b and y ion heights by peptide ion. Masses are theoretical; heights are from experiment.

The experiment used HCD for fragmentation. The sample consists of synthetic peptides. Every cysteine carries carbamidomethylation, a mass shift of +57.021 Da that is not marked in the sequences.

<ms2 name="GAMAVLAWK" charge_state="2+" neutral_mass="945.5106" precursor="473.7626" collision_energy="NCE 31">
<mz_array>818.4593 687.4188 616.3817 614.3331 543.2960 517.3133 430.2119 409.7333 404.2292 333.1921 331.1435 308.6945 260.1064 147.1128 129.0659</mz_array>
<intensity_array>31.1 100.0 65.9 0.3 0.5 49.2 2.8 6.0 38.5 49.8 16.6 1.1 31.8 15.8 17.1</intensity_array>
<ion>"y7" "y6" "y5" "b7" "b6" "y4" "b5" "y7 2+" "y3" "y2" "b4" "y5 2+" "b3" "y1" "b2"</ion>
</ms2>

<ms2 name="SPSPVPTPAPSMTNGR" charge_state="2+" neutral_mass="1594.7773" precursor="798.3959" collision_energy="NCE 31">
<mz_array>1411.6998 1324.6678 1227.6150 1128.5466 1031.4939 930.4462 762.3563 706.3536 662.8375 564.7770 468.2453 465.7267 369.1768 272.1241 185.0921 175.1190</mz_array>
<intensity_array>3.5 7.9 2.5 100.0 2.8 36.3 13.9 3.3 3.1 20.8 23.6 16.5 11.1 8.8 11.5 3.5</intensity_array>
<ion>"y14" "y13" "y12" "y11" "y10" "y9" "y7" "y14 2+" "y13 2+" "y11 2+" "b5" "y9 2+" "b4" "b3" "b2" "y1"</ion>
</ms2>

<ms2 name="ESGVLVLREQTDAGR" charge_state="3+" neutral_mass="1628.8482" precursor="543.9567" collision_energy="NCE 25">
<mz_array>776.3533 750.9101 707.3940 678.8834 629.3491 572.8071 523.2729 519.2521 486.2558 466.7309 418.2045 373.1718 303.1775 274.1034 217.0819</mz_array>
<intensity_array>1.1 5.4 21.0 3.5 100.0 63.4 50.9 3.6 2.8 9.3 2.0 2.9 4.8 3.0 3.1</intensity_array>
<ion>"y7" "y14 2+" "y13 2+" "y12 2+" "y11 2+" "y10 2+" "y9 2+" "y5" "b5" "y8 2+" "y4" "b4" "y3" "b3" "b2"</ion>
</ms2>

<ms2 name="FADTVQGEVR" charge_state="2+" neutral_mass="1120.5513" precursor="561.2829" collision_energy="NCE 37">
<mz_array>974.4902 903.4531 788.4261 687.3784 588.3100 460.2514 452.2302 435.1874 403.2299 344.1928 334.1397 274.1874 219.1128 175.1190</mz_array>
<intensity_array>36.1 100.0 53.1 47.9 85.6 42.2 1.4 9.2 3.4 1.5 18.7 38.5 38.8 25.3</intensity_array>
<ion>"y9" "y8" "y7" "y6" "y5" "y4" "y8 2+" "b4" "y3" "y6 2+" "b3" "y2" "b2" "y1"</ion>
</ms2>

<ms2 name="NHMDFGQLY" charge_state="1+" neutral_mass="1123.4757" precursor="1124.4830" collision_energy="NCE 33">
<mz_array>1010.4400 943.4091 873.3811 830.3250 702.2664 645.2449 498.1765 383.1496 295.1652 252.1091 182.0812</mz_array>
<intensity_array>7.3 15.0 1.3 35.2 23.9 20.3 49.9 45.8 1.6 100.0 2.0</intensity_array>
<ion>"y8" "b8" "y7" "b7" "b6" "b5" "b4" "b3" "y2" "b2" "y1"</ion>
</ms2>

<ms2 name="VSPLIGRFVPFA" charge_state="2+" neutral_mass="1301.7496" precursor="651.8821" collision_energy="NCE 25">
<mz_array>1203.6885 1116.6564 1019.6036 969.5880 906.5196 870.5196 793.4355 736.4141 723.4512 607.3582 602.3478 580.3130 567.3501 558.8318 533.8240 510.3286 485.2976 453.7634 435.7634 433.2445 397.2445 362.2292 334.1761 284.1605 237.1234 187.1077</mz_array>
<intensity_array>0.8 7.8 3.2 52.7 12.2 5.5 15.8 1.0 0.9 2.3 4.6 0.2 0.4 100.0 7.7 4.6 3.5 0.4 2.7 2.2 5.6 0.2 94.1 1.3 4.2 7.2</intensity_array>
<ion>"y11" "y10" "y9" "b9" "y8" "b8" "y7" "y6" "b7" "b11 2+" "y11 2+" "y5" "b6" "y10 2+" "b10 2+" "b5" "b9 2+" "y8 2+" "b8 2+" "y4" "b4" "b7 2+" "y3" "b3" "y2" "b2"</ion>
</ms2>

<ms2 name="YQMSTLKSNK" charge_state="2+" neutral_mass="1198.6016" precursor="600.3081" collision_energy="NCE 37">
<mz_array>908.4870 777.4465 589.3668 476.2827 423.1697 348.1878 292.1292 261.1557 147.1128</mz_array>
<intensity_array>78.6 54.6 14.1 43.1 9.7 42.2 100.0 13.9 70.3</intensity_array>
<ion>"y8" "y7" "y5" "y4" "b3" "y3" "b2" "y2" "y1"</ion>
</ms2>

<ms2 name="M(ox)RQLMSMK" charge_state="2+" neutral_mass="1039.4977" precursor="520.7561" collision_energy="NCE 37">
<mz_array>894.3994 676.3269 365.1853 147.1128</mz_array>
<intensity_array>4.0 13.9 34.4 100.0</intensity_array>
<ion>"b7" "b5" "y3" "y1"</ion>
</ms2>

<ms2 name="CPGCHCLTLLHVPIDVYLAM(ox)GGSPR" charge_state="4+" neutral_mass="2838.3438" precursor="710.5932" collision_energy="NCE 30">
<mz_array>1448.6595 1349.5912 1212.5322 1110.5417 1075.0232 1066.5350 1018.4812 967.4666 936.9495 887.4153 829.9019 804.4033 724.8334 691.3192 679.3232 675.2992 624.9688 620.2820 591.9460 550.2277 493.6857 484.2369 473.2467 416.2252 402.7053 359.2037 346.1632 310.6447 272.1717 175.1190</mz_array>
<intensity_array>14.7 4.5 10.9 6.0 11.0 1.7 71.4 8.9 100.0 91.7 7.1 23.6 45.4 69.9 2.6 30.9 5.0 50.6 20.2 2.7 1.7 4.6 70.3 12.7 5.8 2.5 11.0 18.1 7.9 5.0</intensity_array>
<ion>"b12" "b11" "b10" "b19 2+" "b18 2+" "y10" "b17 2+" "y9" "b16 2+" "b15 2+" "b14 2+" "y8" "b12 2+" "y7" "b17 3+" "b11 2+" "b16 3+" "y6" "b15 3+" "b9 2+" "b8 2+" "y9 2+" "y5" "y4" "y8 2+" "y3" "y7 2+" "y6 2+" "y2" "y1"</ion>
</ms2>

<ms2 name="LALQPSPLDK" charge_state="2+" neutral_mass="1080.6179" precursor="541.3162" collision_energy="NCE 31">
<mz_array>968.5411 935.5197 897.5040 784.4199 707.4086 656.3614 559.3086 472.2766 449.2556 426.2711 392.7136 375.2238 328.6843 298.2125 280.1579 262.1397 185.1284 147.1128</mz_array>
<intensity_array>5.2 0.2 11.0 4.3 0.2 100.0 5.7 23.9 0.8 4.0 0.6 0.7 2.0 10.2 0.5 3.9 29.7 1.8</intensity_array>
<ion>"y9" "b9" "y8" "y7" "b7" "y6" "y5" "y4" "y8 2+" "b4" "y7 2+" "y3" "y6 2+" "b3" "y5 2+" "y2" "b2" "y1"</ion>
</ms2>

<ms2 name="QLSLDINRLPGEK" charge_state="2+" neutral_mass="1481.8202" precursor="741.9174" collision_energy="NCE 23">
<mz_array>1336.7219 1241.6848 1154.6528 1053.6051 1041.5687 940.5211 926.5418 813.4577 677.8881 668.8646 621.3461 557.2930 430.2296 329.1819 242.1499 147.1128</mz_array>
<intensity_array>8.2 46.5 5.2 63.4 34.8 8.2 35.6 20.9 4.9 7.8 23.4 15.2 100.0 8.9 36.7 22.4</intensity_array>
<ion>"b12" "y11" "y10" "b9" "y9" "b8" "y8" "y7" "y12 2+" "b12 2+" "y11 2+" "b5" "y4" "b3" "b2" "y1"</ion>
</ms2>

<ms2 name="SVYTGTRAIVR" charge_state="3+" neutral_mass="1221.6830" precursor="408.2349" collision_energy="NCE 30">
<mz_array>568.3328 518.7985 458.3085 437.2669 386.7430 358.2323 274.1874 187.1077 175.1190</mz_array>
<intensity_array>3.0 100.0 2.2 17.2 5.9 0.4 0.5 6.5 11.8</intensity_array>
<ion>"y10 2+" "y9 2+" "y4" "y8 2+" "y7 2+" "y6 2+" "y2" "b2" "y1"</ion>
</ms2>

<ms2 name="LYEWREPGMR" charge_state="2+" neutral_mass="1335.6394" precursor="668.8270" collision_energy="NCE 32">
<mz_array>1162.5350 1031.4945 931.4567 877.4203 748.3777 612.2849 589.2762 466.2320 460.2337 406.1973 277.1547 175.1190</mz_array>
<intensity_array>20.2 8.2 7.1 49.7 16.2 10.2 21.2 99.9 100.0 12.6 26.3 67.2</intensity_array>
<ion>"b9" "b8" "y7" "b6" "b5" "y9 2+" "y5" "y7 2+" "y4" "b3" "b2" "y1"</ion>
</ms2>

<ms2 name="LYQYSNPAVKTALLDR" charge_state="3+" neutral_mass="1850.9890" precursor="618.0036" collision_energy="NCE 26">
<mz_array>1284.7271 1083.6521 915.5622 869.9598 816.4938 788.4281 725.3904 724.3988 688.3988 642.8671 599.3511 587.3511 568.2766 542.3297 516.3140 493.8033 458.2847 408.7505 405.2133 403.2299 294.1792 290.1459 277.1547 175.1190</mz_array>
<intensity_array>1.0 6.6 3.4 19.5 7.8 100.0 14.0 80.6 9.3 28.2 6.6 3.1 1.8 14.7 4.1 0.8 0.8 2.7 10.9 2.5 0.7 1.7 19.5 3.7</intensity_array>
<ion>"y12" "y10" "y8" "y15 2+" "y7" "y14 2+" "b13 2+" "y13 2+" "y6" "y12 2+" "y11 2+" "y5" "b4" "y10 2+" "y4" "y9 2+" "y8 2+" "y7 2+" "b3" "y3" "y5 2+" "y2" "b2" "y1"</ion>
</ms2>